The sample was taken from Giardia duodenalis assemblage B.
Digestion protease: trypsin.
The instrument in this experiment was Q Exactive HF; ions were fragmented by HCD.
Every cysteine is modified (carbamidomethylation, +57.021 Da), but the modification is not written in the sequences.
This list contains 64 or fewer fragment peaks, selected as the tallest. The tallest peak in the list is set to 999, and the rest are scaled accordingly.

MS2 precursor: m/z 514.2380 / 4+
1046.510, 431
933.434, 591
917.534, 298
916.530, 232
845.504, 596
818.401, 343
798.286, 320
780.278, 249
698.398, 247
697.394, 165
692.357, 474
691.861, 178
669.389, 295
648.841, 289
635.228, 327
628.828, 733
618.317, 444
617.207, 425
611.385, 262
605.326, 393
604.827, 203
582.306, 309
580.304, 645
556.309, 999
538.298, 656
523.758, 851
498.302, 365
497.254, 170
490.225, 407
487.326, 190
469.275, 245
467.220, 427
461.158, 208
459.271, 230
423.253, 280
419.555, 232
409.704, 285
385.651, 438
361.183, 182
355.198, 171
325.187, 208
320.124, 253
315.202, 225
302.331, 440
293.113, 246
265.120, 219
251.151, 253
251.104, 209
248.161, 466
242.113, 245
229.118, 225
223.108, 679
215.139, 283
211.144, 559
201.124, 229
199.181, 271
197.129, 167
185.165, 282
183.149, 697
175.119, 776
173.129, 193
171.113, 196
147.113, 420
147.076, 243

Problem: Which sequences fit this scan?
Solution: CYHSSYPLLDAEKEADR, 0.99

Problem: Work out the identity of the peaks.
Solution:
175.12 → y1
361.18 → y3
409.70 → y7++
419.56 → y11+++
461.16 → b3
467.22 → y8++
490.23 → y4
523.76 → y9++
580.30 → y10++
617.21 → b5-H2O
618.32 → y5
628.83 → y11++
635.23 → b5
780.28 → b6-H2O
798.29 → b6
818.40 → y7
933.43 → y8
1046.51 → y9
Further peaks fit a co-eluting peptide: KVSPGSISSYEAPHIHITK (4+, m/z 513.53): y1 147.11, y2 248.16, b3 315.20, b5 469.28, y4 498.30, b6 556.31, y5 611.39, b7 669.39, y7 845.50, y8 916.53